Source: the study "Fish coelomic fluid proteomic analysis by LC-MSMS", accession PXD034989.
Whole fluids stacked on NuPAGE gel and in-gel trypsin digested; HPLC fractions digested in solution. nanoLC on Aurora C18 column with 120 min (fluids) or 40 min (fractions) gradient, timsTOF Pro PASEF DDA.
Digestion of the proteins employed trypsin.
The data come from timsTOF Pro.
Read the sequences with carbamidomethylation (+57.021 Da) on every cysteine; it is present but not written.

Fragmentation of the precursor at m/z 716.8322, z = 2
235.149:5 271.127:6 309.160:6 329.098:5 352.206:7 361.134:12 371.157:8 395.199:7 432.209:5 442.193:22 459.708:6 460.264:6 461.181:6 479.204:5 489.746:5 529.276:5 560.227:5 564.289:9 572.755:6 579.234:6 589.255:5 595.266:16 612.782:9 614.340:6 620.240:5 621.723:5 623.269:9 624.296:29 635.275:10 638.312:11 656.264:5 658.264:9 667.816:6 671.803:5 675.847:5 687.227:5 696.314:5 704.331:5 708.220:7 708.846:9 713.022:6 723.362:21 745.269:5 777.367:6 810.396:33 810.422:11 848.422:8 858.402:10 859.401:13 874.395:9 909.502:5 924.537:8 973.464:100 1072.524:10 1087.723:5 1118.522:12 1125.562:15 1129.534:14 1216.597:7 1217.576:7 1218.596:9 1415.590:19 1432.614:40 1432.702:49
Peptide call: TDSGVYSVEFNSK (confidence 0.99)
Mods: none | Elemental formula: C62H93N15O24 | Mass error: -1.4 ppm | Explained intensity: 37% | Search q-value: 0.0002 | Observed mass: 1431.650 Da
Peak labels: b4 361.134, b5-H2O 442.193, a6 595.266, b6 623.269, y5 624.296, y6 723.362, y7 810.396, y8 973.464, y9 1072.524, y10 1129.534, y11 1216.597